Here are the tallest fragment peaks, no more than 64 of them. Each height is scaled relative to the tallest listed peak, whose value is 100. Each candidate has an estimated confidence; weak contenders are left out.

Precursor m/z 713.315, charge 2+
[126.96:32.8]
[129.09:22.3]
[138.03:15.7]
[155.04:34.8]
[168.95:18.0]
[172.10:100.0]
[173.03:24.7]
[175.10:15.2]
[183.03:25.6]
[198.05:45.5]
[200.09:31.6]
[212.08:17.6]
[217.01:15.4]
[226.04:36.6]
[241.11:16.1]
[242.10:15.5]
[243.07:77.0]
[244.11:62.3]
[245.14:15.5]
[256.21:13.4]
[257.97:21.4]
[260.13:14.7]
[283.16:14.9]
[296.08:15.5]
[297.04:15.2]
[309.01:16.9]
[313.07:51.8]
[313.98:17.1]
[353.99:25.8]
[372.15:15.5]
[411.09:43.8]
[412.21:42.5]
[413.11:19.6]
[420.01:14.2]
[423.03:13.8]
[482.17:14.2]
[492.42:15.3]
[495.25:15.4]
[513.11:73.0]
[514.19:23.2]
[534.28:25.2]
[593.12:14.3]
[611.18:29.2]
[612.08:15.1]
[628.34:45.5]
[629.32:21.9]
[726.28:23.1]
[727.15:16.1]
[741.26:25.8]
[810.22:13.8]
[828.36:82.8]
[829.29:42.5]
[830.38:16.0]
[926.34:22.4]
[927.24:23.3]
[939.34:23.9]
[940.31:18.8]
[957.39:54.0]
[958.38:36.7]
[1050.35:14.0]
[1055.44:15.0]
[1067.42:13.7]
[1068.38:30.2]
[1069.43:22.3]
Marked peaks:
| m/z | ion |
|---|---|
| 411.09 | y(3) |
| 611.18 | y(5) |
| 726.28 | y(6) |
| 926.34 | y(8) |
| 1055.44 | y(9) |
| 172.10 | b(2) |
| 243.07 | b(3) |
| 129.09 | y(1)-H2O |
| 313.07 | y(3)-H3PO4 |
| 828.36 | y(8)-H3PO4 |
| 957.39 | y(9)-H3PO4 |
| 155.04 | b(2)-NH3 |
| 353.99 | b(4)-NH3 |
| 482.17 | b(5)-H2O |
| 226.04 | b(3)-NH3 or y(2)-H2O |
| 612.08 | y(5) M+1 |
| 829.29 | y(8)-H3PO4 M+1 |
| 958.38 | y(9)-H3PO4 M+1 |
Rank 1: GNAQESLDTVS[Phospho]PK
Est. probability: 99%
Chemical formula: C55H93N16O26P; Cleavages seen: 7 of 12; From protein: Microtubule-associated protein 2 (Map2, P15146); Location: 600-612; Precursor neutral mass: 1424.615 Da

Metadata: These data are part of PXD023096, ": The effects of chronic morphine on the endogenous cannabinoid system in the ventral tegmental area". The sample under study is from Rattus norvegicus. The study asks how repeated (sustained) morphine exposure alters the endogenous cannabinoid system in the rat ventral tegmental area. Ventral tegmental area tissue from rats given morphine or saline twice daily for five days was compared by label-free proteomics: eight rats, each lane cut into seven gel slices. The sample: strain: Sprague Dawley; material: ventral tegmental area tissue; extract: RIPA lysate, SDS-PAGE in-gel trypsin digest. Instrument: Orbitrap Fusion Lumos. Fragments were measured at unit resolution, so match them within 0.5 m/z.